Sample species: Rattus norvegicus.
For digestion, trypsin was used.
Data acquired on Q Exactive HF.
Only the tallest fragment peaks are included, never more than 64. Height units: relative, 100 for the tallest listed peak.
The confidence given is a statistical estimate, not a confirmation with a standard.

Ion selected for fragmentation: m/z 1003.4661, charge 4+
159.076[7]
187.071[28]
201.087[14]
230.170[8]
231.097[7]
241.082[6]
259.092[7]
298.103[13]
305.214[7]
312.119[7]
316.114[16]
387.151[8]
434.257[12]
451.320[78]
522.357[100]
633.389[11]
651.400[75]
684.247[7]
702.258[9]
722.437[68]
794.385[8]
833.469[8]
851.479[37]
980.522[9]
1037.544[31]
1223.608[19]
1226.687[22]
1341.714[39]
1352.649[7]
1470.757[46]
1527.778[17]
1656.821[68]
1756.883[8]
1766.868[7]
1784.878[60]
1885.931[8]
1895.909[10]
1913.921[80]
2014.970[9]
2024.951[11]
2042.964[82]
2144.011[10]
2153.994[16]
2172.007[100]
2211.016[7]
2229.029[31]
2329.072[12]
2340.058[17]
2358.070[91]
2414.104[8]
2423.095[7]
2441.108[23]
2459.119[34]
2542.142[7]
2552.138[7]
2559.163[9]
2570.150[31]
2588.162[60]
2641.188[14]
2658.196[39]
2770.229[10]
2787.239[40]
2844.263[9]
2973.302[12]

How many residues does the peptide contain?
Its length is 29 residues.

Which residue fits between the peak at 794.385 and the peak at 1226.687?
The residue matching the gap of 432.302 is lysine (K) with a TMTpro tag, residue mass 432.302.

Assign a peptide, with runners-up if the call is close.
{"(tmtpro)-EGSSEK(tmtpro)DEGEQEEEGETEAEGEGEEAEAK(tmtpro)": "99%"}

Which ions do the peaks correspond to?
159.076 [internal-EG-28], 187.071 [internal-EG], 201.087 [internal-EA], 231.097 [internal-ET], 241.082 [internal-EE-18], 259.092 [internal-EE], 298.103 [internal-EGE-18], 305.214 [tag ion], 316.114 [internal-EGE], 387.151 [internal-EQE], 434.257 [b1], 451.320 [y1], 522.357 [y2], 633.389 [y3-18], 651.400 [y3], 722.437 [y4], 794.385 [b5], 833.469 [y5-18], 851.479 [y5], 980.522 [y6], 1037.544 [y7], 1223.608 [y9], 1226.687 [b6], 1341.714 [b7], 1352.649 [y10], 1470.757 [b8], 1527.778 [b9], 1656.821 [b10], 1756.883 [a11], 1766.868 [b11-18], 1784.878 [b11], 1885.931 [a12], 1895.909 [b12-18], 1913.921 [b12], 2014.970 [a13], 2024.951 [b13-18], 2042.964 [b13], 2144.011 [a14], 2153.994 [b14-18], 2172.007 [b14], 2211.016 [b15-18], 2229.029 [b15], 2340.058 [b16-18], 2358.070 [b16], 2441.108 [b17-18], 2459.119 [b17], 2570.150 [b18-18], 2588.162 [b18], 2641.188 [b19-18], 2770.229 [b20-18]

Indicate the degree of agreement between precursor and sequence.
A theoretical m/z of 1003.4658 puts the error at +0.3 ppm.